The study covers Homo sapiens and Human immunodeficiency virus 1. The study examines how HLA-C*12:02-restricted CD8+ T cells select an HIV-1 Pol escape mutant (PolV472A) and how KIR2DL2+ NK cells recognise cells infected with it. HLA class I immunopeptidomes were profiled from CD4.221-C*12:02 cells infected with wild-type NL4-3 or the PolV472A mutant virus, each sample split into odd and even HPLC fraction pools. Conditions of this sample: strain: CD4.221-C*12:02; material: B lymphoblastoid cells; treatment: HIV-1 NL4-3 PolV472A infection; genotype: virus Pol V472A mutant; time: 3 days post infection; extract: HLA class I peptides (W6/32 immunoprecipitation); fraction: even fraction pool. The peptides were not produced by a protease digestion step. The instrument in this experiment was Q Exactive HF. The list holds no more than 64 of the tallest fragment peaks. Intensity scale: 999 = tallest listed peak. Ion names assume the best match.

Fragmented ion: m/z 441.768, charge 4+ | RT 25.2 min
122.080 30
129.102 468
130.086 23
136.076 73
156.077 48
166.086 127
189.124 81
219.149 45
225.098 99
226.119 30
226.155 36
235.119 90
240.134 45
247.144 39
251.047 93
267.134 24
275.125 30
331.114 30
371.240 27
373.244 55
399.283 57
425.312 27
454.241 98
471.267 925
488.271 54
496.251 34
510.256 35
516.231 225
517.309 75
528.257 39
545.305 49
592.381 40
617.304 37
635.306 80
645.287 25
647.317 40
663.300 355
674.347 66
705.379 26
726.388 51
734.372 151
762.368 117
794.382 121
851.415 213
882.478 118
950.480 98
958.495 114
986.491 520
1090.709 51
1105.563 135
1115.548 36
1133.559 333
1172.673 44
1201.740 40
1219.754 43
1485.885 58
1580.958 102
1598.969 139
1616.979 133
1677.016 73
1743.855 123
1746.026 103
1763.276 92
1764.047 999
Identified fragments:
y1: 166.086
y5: 592.381
y9: 1090.709
y10: 1219.754
y14: 1677.016
b5: 545.305
b6: 674.347
b10: 1172.673
b13: 1485.885
b14: 1598.969
y10-H2O: 1201.740
b14-H2O: 1580.958
a5: 517.309
precursor: 1764.047
Likeliest peptide: SSRTLEKNKKKGKIF [90%]
PTMs: none | Elemental formula: C78H138N24O22 | Monoisotopic mass: 1763.0418 Da | Bond coverage: 6 of 14 | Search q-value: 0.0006 | Protein's organism: Homo sapiens | Order taken from the database: S2-L5, K7-K10, K11-K13
Probable second peptide in the scan: KARDPHSGHFVA/3 at m/z 441.23, with y2 189.124, b4 471.267, y6 617.304, b6 705.379, y8 851.415, b9 986.491, b10 1133.559